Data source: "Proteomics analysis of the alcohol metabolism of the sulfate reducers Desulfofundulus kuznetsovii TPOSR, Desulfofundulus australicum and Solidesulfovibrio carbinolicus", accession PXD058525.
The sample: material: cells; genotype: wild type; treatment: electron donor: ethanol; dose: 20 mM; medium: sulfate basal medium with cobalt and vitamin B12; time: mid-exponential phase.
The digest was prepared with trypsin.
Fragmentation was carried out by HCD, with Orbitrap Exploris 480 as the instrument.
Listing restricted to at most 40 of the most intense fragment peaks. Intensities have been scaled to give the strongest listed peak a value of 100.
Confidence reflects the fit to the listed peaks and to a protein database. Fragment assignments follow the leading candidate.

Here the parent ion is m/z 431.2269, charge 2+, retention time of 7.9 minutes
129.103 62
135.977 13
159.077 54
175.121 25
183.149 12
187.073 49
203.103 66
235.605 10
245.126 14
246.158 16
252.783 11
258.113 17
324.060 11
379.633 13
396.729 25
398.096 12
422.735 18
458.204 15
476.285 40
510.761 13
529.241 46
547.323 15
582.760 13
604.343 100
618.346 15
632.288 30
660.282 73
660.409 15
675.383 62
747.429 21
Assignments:
- y6, 604.343
- y7, 675.383
- a2, 159.077
- b2, 187.073
- y4, 476.285
- y1, 175.121
- b3, 258.113
- y5, 547.323
- y2-NH3, 245.126
Sequences that fit:
1) DAAGATISR: 0.99
Calculated monoisotopic mass: 860.4352 Da; Precursor error: +4.7 ppm; Matched intensity: 42%; Protein: histidine kinase (C3Y92_04730, A0A4P6HJF2); Protein positions: 1072-1080; Observed mass: 860.439 Da; Order not fixed by the main ion series: D1-A2, T6-S8